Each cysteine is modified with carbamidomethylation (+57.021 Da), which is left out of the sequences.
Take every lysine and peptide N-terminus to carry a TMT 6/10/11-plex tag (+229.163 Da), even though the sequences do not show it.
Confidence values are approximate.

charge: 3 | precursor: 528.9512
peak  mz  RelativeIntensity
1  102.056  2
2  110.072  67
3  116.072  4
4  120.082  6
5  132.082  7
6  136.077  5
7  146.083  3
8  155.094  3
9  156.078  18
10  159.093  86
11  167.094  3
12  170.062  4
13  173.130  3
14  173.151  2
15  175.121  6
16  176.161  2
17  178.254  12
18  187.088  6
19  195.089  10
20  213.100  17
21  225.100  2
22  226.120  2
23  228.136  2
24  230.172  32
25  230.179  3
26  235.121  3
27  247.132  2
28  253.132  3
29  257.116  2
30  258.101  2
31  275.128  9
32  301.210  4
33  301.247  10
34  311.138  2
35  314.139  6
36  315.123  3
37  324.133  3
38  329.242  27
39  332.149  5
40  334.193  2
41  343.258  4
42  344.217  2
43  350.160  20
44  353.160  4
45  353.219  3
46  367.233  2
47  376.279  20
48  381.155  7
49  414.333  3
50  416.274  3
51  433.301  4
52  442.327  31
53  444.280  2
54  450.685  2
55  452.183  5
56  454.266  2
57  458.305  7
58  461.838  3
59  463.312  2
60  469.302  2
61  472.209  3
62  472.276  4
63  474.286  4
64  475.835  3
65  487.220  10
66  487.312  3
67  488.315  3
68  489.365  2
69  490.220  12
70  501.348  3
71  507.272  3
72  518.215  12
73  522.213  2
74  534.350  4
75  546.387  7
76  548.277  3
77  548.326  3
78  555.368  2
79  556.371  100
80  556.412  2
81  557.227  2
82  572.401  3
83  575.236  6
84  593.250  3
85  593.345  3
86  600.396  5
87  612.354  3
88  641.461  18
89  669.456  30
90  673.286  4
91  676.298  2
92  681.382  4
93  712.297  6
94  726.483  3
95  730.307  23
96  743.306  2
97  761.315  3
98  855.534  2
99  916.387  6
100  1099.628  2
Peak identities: 156.08 [y1 +H] | 213.10 [y2 +G] | 350.16 [y3 +H] | 487.22 [y4 +H] | 673.29 [y6 +AD] | 730.31 [y7 +G] | 916.39 [y8 +W] | 329.24 [b1 +V] | 442.33 [b2 +I] | 556.37 [b3 +N] | 669.46 [b4 +I] | 855.53 [b5 +W] | 195.09 [y2-H2O] | 332.15 [y3-H2O] | 712.30 [y7-H2O] | 301.25 [a1] | 414.33 [a2] | 641.46 [a4] | 228.14 [int. IN] | 247.13 [int. HH-CO] | 275.13 [int. HH] | 324.13 [int. ADH] | 381.16 [int. GADH] | 110.07 [imm H] | 159.09 [imm W] | 230.17 [cleaved tag]
Rank 1: VINIWGADHHGH - confident, 99%
Chemical formula: C69[13C]4H106N21[15N]O18; Monoisotopic mass: 1583.8160 Da; Error: +9.9 ppm; Share of listed intensity explained: 66%; Bonds covered: 10 of 11; Protein: Arginine--tRNA ligase (argS, B8FZ89); Location: 338-349; Specificity: one end was not made by the enzyme; Residues the ladder does not order: A7-D8

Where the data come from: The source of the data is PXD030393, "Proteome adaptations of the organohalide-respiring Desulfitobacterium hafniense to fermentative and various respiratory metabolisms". organism=Desulfitobacterium hafniense DCB-2. Conditions of this sample: strain: DCB-2; material: cells; extract: OFF-Gel peptide fraction; fraction: 09. Digest: trypsin. Data were collected with HCD fragmentation on Orbitrap Fusion Lumos.